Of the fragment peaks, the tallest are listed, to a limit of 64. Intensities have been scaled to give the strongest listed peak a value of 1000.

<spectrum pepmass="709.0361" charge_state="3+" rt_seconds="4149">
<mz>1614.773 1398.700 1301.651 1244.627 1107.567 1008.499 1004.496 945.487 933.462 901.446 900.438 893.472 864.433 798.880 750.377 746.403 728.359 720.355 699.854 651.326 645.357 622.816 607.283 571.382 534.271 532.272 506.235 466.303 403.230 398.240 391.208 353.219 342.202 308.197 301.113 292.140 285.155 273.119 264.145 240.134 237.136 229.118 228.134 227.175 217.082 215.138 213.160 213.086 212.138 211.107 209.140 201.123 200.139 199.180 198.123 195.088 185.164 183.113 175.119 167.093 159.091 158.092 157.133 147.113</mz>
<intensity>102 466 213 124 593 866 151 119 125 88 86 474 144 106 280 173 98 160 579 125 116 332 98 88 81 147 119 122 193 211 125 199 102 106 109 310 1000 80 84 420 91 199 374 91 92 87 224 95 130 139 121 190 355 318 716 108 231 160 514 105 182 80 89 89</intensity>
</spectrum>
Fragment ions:
175.119	y1 +R
403.230	y3 +VE
532.272	y4 +E
645.357	y5 +I
746.403	y6 +T
893.472	y7 +F
1008.499	y8 +D
1107.567	y9 +V
1244.627	y10 +H
622.816	y10 2+
1301.651	y11 +G
651.326	y11 2+
1398.700	y12 +P
699.854	y12 2+
750.377	y13 2+ +T
1614.773	y14 +D
864.433	y15 2+ +I
285.155	b2 +(+57.02)-IN
398.240	b3 +I
158.092	y1-NH3
798.880	y14-H2O 2+
167.093	internal GH-CO
195.088	internal GH
199.180	internal II-CO
200.139	internal NI-CO
201.123	internal ID-CO
209.140	internal HV-CO
215.138	internal TI
217.082	internal DT
227.175	internal II
228.134	internal NI
229.118	internal ID
237.136	internal HV
292.140	internal PGH
342.202	internal IID
391.208	internal PGHV
506.235	internal PGHVD
Rank 1: (+57.02)-INIIDTPGHVDFTIEVER [uncertain, 50%] or something else [uncertain, 50%]

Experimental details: Taxon: Escherichia coli. Digestion enzyme: trypsin. Which instrument and fragmentation? Q Exactive and HCD.